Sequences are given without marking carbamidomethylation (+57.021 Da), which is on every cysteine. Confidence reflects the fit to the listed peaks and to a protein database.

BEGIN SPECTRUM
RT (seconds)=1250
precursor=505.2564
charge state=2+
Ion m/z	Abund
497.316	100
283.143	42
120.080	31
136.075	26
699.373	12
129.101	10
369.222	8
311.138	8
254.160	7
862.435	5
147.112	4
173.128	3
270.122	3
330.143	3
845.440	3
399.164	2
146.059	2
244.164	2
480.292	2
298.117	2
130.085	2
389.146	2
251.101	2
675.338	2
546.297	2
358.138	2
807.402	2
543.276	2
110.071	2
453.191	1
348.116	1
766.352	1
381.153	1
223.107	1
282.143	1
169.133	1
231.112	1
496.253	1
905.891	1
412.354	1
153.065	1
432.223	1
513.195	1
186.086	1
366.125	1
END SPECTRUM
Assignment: FYSDPRPK
Confidence: 0.99
Modifications: none
Elemental formula: C47H68N12O13
Mass error: -4.6 ppm
Bonds covered: 5 of 7
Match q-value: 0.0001
Protein: Hypothetical lipoprotein (Fjoh_1273, A5FKG4)
Peak labels:
F immonium	120.080
y1-H2O	129.101
y1-NH3	130.085
Y immonium	136.075
y1	147.112
int(YS-CO)	223.107
y2	244.164
int(YS)	251.101
int(PR)	254.160
a2	283.143
b2	311.138
int(YSD-H2O)	348.116
int(YSD)	366.125
y4-NH3	480.292
precursor-H2O++	496.253
y4	497.316
b4	513.195
y6	699.373
b6	766.352
y7	862.435

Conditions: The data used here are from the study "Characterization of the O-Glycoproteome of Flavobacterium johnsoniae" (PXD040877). The sample was taken from Flavobacterium johnsoniae UW101. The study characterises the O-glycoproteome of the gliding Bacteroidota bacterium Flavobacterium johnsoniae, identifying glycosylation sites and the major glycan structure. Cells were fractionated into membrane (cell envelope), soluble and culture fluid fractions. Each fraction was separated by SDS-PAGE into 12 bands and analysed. Sample details: strain: UW101; material: soluble fraction; extract: SDS-PAGE gel bands, trypsin digest. Digestion of the proteins employed trypsin. Mass spectrometer used: Orbitrap Fusion Lumos.